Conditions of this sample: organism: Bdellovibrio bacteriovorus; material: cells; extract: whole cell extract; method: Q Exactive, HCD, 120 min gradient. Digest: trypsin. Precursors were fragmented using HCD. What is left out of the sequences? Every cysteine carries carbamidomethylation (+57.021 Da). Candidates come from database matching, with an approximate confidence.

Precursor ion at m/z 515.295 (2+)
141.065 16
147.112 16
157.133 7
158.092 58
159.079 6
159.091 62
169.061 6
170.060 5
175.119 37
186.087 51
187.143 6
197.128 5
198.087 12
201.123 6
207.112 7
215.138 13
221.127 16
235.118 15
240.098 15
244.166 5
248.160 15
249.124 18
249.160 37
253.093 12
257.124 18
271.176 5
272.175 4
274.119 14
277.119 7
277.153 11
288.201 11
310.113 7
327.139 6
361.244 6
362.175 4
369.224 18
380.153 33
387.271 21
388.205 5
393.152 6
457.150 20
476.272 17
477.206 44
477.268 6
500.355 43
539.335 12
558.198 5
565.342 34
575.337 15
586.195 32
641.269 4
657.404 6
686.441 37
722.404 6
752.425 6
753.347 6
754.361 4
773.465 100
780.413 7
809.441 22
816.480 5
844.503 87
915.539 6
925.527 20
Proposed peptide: NAASWLVLR (prob. 99%)
PTMs: none | Calculated mass: 1028.5767 Da | Matched intensity: 49% | Bonds covered: 8 of 8 | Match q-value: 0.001 | Precursor neutral mass: 1028.575 Da | Order taken from the database: none
Explained peaks: 158.092 -> a(2) | 159.091 -> immonium W | 169.061 -> b(2)-NH3 | 175.119 -> y(1) | 186.087 -> b(2) | 240.098 -> b(3)-NH3 | 257.124 -> b(3) | 271.176 -> y(2)-NH3 | 274.119 -> int SW | 288.201 -> y(2) | 387.271 -> y(3) | 500.355 -> y(4) | 686.441 -> y(5) | 773.465 -> y(6) | 844.503 -> y(7) | 915.539 -> y(8)